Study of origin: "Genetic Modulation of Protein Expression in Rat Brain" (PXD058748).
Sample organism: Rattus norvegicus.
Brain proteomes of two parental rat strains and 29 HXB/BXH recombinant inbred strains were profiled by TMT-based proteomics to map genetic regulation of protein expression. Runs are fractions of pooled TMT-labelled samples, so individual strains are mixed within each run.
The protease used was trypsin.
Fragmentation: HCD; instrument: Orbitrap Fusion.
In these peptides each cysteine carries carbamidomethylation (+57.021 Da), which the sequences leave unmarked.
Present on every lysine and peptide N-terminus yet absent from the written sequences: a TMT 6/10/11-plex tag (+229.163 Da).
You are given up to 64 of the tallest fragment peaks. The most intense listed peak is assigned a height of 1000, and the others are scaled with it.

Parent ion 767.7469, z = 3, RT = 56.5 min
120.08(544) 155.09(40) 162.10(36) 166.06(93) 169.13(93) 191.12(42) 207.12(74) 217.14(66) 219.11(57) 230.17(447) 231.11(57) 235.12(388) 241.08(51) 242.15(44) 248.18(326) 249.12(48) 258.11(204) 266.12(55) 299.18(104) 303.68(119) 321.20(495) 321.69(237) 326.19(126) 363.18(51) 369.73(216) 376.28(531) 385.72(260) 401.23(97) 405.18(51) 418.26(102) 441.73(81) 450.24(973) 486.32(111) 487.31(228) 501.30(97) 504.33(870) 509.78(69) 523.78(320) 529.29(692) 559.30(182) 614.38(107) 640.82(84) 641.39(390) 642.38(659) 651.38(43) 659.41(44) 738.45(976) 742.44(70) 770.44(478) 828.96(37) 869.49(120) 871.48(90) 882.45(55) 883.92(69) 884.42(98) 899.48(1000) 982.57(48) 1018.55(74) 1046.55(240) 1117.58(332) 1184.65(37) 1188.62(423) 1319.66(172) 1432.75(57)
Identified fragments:
376.28 y1 +K
504.33 y2 +Q
641.39 y3 +H
321.20 y3++
738.45 y4 +P
369.73 y4++
869.49 y5 +M
982.57 y6 +L
1184.65 y8 +AM
401.23 b2 +GN
529.29 b3 +Q
642.38 b4 +L
770.44 b5 +Q
899.48 b6 +E
1046.55 b7 +F
1117.58 b8 +A
1188.62 b9 +A
1319.66 b10 +M
1432.75 b11 +L
486.32 y2-H2O
487.31 y2-NH3
882.45 b6-NH3
501.30 a3
614.38 a4
742.44 a5
871.48 a6
1018.55 a7
191.12 FA-CO internal
207.12 PH-CO internal
219.11 FA internal
235.12 PH internal
242.15 QL internal
258.11 QE internal
266.12 HQ internal
363.18 PHQ internal
405.18 QEF internal
120.08 Imm-F
230.17 tag ion
Peptide: GNQLQEFAAMLMPHQK (0.99)
Modifications: only the fixed ones | Theoretical neutral mass: 2300.2175 Da | Error: +0.6 ppm | Bonds covered: 14 of 15 | From protein: COP9 signalosome complex subunit 4 (Cops4, Q68FS2) | Protein positions: 275-290 | Order not shown by the fragments: G1-N2